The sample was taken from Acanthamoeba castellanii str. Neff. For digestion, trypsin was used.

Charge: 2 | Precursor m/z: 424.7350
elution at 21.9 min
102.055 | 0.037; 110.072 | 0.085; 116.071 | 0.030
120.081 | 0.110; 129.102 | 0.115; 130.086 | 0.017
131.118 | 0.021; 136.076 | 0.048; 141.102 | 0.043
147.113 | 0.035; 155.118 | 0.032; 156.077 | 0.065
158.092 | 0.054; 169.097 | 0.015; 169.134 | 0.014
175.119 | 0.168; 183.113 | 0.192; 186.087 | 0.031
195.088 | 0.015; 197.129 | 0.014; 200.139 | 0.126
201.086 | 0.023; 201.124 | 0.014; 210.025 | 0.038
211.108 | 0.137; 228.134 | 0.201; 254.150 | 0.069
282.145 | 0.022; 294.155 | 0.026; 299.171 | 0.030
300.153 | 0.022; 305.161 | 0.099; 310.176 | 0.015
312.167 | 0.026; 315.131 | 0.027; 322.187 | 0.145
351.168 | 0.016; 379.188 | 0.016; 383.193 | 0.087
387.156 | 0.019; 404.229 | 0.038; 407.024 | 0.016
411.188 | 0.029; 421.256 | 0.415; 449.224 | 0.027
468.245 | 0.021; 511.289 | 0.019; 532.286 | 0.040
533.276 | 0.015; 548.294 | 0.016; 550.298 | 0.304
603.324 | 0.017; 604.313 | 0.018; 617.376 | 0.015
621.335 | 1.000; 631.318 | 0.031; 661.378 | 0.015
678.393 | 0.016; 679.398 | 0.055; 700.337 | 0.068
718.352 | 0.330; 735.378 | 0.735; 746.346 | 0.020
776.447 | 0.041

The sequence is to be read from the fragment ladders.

Precursor: m/z 424.7350; charge: 2+; neutral mass: 847.455 Da.

y fragments, read from the C-terminus, starting with one water and one proton (19.018):
y1 175.119: +156.101 = R
y2 322.187: +147.068 = F
y3 421.256: +99.069 = V
y4 550.298: +129.042 = E
y5 621.335: +71.037 = A
y6 735.378: +114.043 = N
Delta (MH+ - last y): 113.08 = L/I

b-ion ladder, read starting at the N-terminus, from a single proton (1.007):
b2 228.134: +227.127 = a gap (could be A + R, or L/I + N, or Q + V, in either order)
b3 299.171: +71.037 = A

It matches LNAEVFR, which is 847.455 Da by calculation. Telling L from I takes more than these masses.

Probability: 0.99
Peak identities:
175.119: y1
322.187: y2
421.256: y3
550.298: y4
621.335: y5
735.378: y6
228.134: b2
299.171: b3
158.092: y1-NH3
305.161: y2-NH3
404.229: y3-NH3
532.286: y4-H2O
533.276: y4-NH3
603.324: y5-H2O
604.313: y5-NH3
718.352: y6-NH3
211.108: b2-NH3
282.145: b3-NH3
411.188: b4-NH3
200.139: a2
186.087: int NA
201.086: int AE
300.153: int AEV
315.131: int NAE
102.055: E immonium
120.081: F immonium